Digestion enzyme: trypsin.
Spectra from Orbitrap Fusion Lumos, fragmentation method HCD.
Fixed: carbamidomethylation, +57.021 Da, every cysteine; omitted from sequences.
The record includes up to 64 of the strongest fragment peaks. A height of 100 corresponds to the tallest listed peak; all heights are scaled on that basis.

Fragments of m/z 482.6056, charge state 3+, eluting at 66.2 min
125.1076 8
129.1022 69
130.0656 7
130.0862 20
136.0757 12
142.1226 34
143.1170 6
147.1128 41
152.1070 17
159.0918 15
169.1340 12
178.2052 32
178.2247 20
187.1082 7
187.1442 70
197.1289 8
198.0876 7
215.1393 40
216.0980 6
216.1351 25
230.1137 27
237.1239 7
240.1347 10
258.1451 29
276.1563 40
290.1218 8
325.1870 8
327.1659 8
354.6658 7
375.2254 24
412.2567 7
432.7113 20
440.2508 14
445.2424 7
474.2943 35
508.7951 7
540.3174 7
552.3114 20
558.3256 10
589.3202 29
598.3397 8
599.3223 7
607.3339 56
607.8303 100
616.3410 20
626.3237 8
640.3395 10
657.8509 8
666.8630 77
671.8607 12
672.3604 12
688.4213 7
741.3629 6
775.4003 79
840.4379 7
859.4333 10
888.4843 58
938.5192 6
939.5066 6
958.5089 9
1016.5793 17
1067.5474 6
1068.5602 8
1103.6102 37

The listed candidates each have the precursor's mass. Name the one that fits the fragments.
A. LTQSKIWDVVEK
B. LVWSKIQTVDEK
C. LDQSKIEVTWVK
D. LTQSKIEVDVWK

A: LTQSKIWDVVEK.

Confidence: 0.99
Assigned peaks: 147.1128 (y1+); 276.1563 (y2+); 375.2254 (y3+); 474.2943 (y4+); 589.3202 (y5+); 775.4003 (y6+); 888.4843 (y7+); 1016.5793 (y8+); 508.7951 (y8++); 1103.6102 (y9+); 552.3114 (y9++); 616.3410 (y10++); 666.8630 (y11++); 215.1393 (b2+); 558.3256 (b5+); 129.1022 (y1-H2O+); 130.0862 (y1-NH3+); 258.1451 (y2-H2O+); 607.3339 (y10-H2O++); 607.8303 (y10-NH3++); 197.1289 (b2-H2O+); 325.1870 (b3-H2O+); 540.3174 (b5-H2O+); 187.1442 (a2+); 198.0876 (internal QS-H2O); 216.0980 (internal QS); 216.1351 (internal SK); 230.1137 (internal TQ); 445.2424 (internal TQSK); 159.0918 (imm W)